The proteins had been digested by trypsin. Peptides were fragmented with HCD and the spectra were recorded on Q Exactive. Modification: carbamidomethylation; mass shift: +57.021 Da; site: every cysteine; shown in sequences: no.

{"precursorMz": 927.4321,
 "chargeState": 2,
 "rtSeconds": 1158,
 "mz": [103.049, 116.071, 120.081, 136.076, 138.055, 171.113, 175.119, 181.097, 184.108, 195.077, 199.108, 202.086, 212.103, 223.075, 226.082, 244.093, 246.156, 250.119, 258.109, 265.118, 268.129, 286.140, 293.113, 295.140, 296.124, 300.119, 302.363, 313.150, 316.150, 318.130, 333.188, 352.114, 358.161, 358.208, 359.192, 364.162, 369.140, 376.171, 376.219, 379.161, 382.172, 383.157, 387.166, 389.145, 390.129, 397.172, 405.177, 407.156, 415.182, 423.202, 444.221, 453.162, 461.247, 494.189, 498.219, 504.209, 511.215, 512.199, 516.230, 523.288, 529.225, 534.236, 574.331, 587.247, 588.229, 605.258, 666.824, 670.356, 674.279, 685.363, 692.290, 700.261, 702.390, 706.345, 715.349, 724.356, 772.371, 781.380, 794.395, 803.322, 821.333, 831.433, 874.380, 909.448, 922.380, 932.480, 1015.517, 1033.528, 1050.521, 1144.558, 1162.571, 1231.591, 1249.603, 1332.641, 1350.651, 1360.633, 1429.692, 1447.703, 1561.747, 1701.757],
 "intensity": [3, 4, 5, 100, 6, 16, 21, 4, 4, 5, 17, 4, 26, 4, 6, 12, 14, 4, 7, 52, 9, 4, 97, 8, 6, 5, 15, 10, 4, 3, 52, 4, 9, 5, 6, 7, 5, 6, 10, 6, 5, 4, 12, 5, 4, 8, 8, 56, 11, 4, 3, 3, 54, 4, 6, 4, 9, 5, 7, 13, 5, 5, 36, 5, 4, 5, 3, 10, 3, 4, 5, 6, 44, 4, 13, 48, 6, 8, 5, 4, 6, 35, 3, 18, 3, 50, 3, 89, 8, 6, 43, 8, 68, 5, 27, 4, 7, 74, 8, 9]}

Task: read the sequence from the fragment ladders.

The precursor has m/z 927.4321 and charge 2+, which gives a neutral mass of 1852.850 Da.

y ladder, read from the C-terminal end, beginning with water plus a proton (19.018):
y1 175.119: +156.101 = R
y2 246.156: +71.037 = A
y3 333.188: +87.032 = S
y4 461.247: +128.059 = Q
y5 574.331: +113.084 = L/I
y6 702.390: +128.059 = Q
y7 831.433: +129.043 = E
y8 932.480: +101.047 = T
y9 1033.528: +101.048 = T
y10 1162.571: +129.043 = E
y11 1249.603: +87.032 = S
y12 1350.651: +101.048 = T
y13 1447.703: +97.052 = P
y14 1561.747: +114.044 = N
Between the last y ion and the whole peptide (MH+): 292.11 = maybe E + Y; order not shown

We read the b series from the N-terminus, starting from a proton (1.007):
b2 293.113: +292.106 = maybe E + Y; order not shown
b3 407.156: +114.043 = N
b4 504.209: +97.053 = P
b5 605.258: +101.049 = T
b6 692.290: +87.032 = S
b7 821.333: +129.043 = E
b8 922.380: +101.047 = T

From these steps alone: (292.106 Da)NPTSETTEQLQSAR. L is written for L/I.

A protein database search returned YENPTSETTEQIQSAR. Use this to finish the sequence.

- YE: calculated 292.106, observed 292.106
Calculated mass 1852.844 Da; observed 1852.850 Da.

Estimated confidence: very strong, 99%
Explained peaks:
136.076 → imm. Y
171.113 → int(PT-CO)
175.119 → y1+
181.097 → int(PT-H2O)
184.108 → int(NP-CO)
199.108 → int(PT)
212.103 → int(NP)
226.082 → int(EN-H2O)
244.093 → int(EN)
246.156 → y2+
258.109 → int(EQ)
265.118 → a2+
268.129 → int(PTS-H2O)
286.140 → int(PTS)
293.113 → b2+
295.140 → int(NPT-H2O)
300.119 → int(TSE-H2O)
313.150 → int(NPT)
318.130 → int(TSE)
333.188 → y3+
379.161 → a3+
389.145 → b3-H2O+
390.129 → b3-NH3+
407.156 → b3+
415.182 → int(PTSE)
444.221 → y4-NH3+
461.247 → y4+
504.209 → b4+
516.230 → int(PTSET)
574.331 → y5+
587.247 → b5-H2O+
588.229 → b5-NH3+
605.258 → b5+
666.824 → y12-H2O++
674.279 → b6-H2O+
685.363 → y6-NH3+
692.290 → b6+
702.390 → y6+
715.349 → y13-H2O++
724.356 → y13++
772.371 → y14-H2O++
781.380 → y14++
803.322 → b7-H2O+
821.333 → b7+
831.433 → y7+
922.380 → b8+
932.480 → y8+
1015.517 → y9-H2O+
1033.528 → y9+
1144.558 → y10-H2O+
1162.571 → y10+
1231.591 → y11-H2O+
1249.603 → y11+
1332.641 → y12-H2O+
1350.651 → y12+
1429.692 → y13-H2O+
1447.703 → y13+
1561.747 → y14+